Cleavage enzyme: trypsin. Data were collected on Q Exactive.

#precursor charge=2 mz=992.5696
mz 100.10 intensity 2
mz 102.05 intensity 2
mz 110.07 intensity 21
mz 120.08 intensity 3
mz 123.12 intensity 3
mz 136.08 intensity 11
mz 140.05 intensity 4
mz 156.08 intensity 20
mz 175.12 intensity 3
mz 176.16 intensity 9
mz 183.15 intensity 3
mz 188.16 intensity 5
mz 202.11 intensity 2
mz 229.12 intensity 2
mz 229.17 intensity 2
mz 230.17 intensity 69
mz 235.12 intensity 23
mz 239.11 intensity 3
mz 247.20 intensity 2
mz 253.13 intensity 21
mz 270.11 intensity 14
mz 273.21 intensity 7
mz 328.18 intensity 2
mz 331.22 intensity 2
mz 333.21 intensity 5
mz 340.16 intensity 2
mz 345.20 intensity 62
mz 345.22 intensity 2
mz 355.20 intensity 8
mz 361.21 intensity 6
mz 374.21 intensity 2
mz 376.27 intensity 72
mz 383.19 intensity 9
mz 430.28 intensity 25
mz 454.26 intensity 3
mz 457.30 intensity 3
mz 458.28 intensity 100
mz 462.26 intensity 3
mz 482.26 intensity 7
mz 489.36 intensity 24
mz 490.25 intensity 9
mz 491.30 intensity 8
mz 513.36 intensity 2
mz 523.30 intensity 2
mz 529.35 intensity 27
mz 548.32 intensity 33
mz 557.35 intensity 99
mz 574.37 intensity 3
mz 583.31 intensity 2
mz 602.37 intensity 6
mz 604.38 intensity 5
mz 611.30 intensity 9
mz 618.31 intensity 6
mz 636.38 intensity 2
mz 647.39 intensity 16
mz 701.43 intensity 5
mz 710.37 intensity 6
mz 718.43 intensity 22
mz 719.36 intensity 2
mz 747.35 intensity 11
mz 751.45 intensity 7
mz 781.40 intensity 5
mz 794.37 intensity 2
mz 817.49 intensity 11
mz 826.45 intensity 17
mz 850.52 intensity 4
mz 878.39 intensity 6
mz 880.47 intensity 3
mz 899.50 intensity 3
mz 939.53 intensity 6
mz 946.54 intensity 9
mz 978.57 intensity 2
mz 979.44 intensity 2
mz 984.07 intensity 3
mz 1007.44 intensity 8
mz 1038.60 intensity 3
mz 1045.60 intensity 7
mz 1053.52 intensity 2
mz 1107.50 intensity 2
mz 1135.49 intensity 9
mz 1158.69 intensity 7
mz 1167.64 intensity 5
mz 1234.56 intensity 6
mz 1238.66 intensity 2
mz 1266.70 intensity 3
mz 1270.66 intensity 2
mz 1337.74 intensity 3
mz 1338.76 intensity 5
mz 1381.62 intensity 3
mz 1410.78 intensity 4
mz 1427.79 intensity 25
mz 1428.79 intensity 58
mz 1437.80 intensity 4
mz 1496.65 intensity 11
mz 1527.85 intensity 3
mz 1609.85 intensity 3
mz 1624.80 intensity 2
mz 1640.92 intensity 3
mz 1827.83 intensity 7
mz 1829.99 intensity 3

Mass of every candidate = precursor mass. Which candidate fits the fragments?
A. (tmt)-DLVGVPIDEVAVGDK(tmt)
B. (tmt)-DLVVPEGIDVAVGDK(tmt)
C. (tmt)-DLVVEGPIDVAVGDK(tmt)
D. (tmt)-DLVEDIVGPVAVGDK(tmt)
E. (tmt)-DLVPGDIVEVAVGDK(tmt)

E
The matched b and y ions number 15 for A, 15 for B, 15 for C, 13 for D and 19 for E.

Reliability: confident
Labelled peaks: 102.05 (imm E), 229.12 (internal-DI), 230.17 (cleaved tag), 270.11 (internal-PGD), 328.18 (internal-DIV), 345.20 (b1), 376.27 (y1), 383.19 (internal-PGDI), 430.28 (a2), 458.28 (b2), 482.26 (internal-PGDIV), 491.30 (y2), 529.35 (a3), 548.32 (y3), 557.35 (b3), 611.30 (internal-PGDIVE), 647.39 (y4), 718.43 (y5), 817.49 (y6), 826.45 (b6), 939.53 (b7), 946.54 (y7), 1038.60 (b8), 1045.60 (y8), 1158.69 (y9), 1167.64 (b9), 1266.70 (b10), 1337.74 (b11), 1427.79 (y12)